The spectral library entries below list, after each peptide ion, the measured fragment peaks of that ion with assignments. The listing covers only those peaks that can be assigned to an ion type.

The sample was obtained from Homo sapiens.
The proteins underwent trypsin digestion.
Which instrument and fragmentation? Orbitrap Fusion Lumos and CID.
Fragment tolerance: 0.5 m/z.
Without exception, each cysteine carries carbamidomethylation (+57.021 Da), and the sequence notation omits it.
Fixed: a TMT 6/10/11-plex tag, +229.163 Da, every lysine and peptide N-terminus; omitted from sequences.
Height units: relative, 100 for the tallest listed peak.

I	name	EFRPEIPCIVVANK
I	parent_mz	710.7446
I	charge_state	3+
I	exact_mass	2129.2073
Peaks
[376.3:28] [y1]
[445.0:40] [b5²⁺]
[490.4:42] [y2]
[491.4:11] [y2 M+1]
[501.5:18] [b6²⁺]
[550.1:9] [b7²⁺]
[561.4:100] [y3]
[562.4:33] [y3 M+1]
[630.1:75] [b8²⁺]
[660.5:70] [y4]
[661.5:28] [y4 M+1]
[686.4:33] [b9²⁺ or y10²⁺]
[735.8:35] [b10²⁺]
[759.6:41] [y5]
[760.5:21] [y5 M+1]
[785.4:14] [b11²⁺]
[855.6:23] [y6-NH3]
[872.6:13] [y6]
[888.6:9] [b5]
[984.6:15] [b6-NH3]
[1001.6:15] [b6]
[1129.7:9] [y8]
Conf.: high, 99%

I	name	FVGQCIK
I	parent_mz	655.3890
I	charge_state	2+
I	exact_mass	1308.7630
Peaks
[349.2:14] [a1]
[376.4:43] [y1]
[377.3:58] [b1]
[448.4:15] [a2]
[476.4:46] [b2]
[489.5:24] [y2]
[533.3:16] [b3]
[631.5:9] [y3-H2O]
[633.4:13] [a4]
[643.5:6] [b4-H2O]
[646.6:63] [precursor-H2O²⁺]
[649.4:20] [y3]
[661.4:8] [b4]
[777.5:16] [y4]
[793.4:6] [a5]
[821.5:26] [b5]
[834.5:100] [y5]
[906.5:9] [a6]
[933.6:67] [y6]
Conf.: high, 99%

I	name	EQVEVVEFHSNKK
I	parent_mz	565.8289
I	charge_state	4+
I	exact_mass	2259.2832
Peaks
[376.3:8] [y1]
[407.1:40] [y6³⁺]
[424.4:28] [y3²⁺]
[450.3:17] [y7³⁺]
[457.5:22] [b6²⁺]
[467.8:97] [y4²⁺]
[483.3:35] [y8³⁺]
[487.3:15] [b2]
[516.4:36] [y9³⁺]
[522.1:9] [b7²⁺]
[536.3:78] [y5²⁺]
[586.4:18] [b3]
[587.5:8] [b3 M+1]
[601.1:8] [y6-H2O²⁺]
[610.2:100] [y6²⁺]
[664.3:16] [b9²⁺]
[674.4:47] [y7²⁺]
[697.3:6] [b4-H2O]
[707.8:14] [b10²⁺]
[715.4:65] [b4]
[716.4:30] [b4 M+1]
[724.3:65] [y8²⁺]
[773.6:35] [y9²⁺]
[814.5:50] [b5]
[815.5:28] [b5 M+1]
[838.5:6] [y10²⁺]
[913.6:12] [b6]
[1042.6:22] [b7]
[1189.7:9] [b8]
Conf.: high, 99%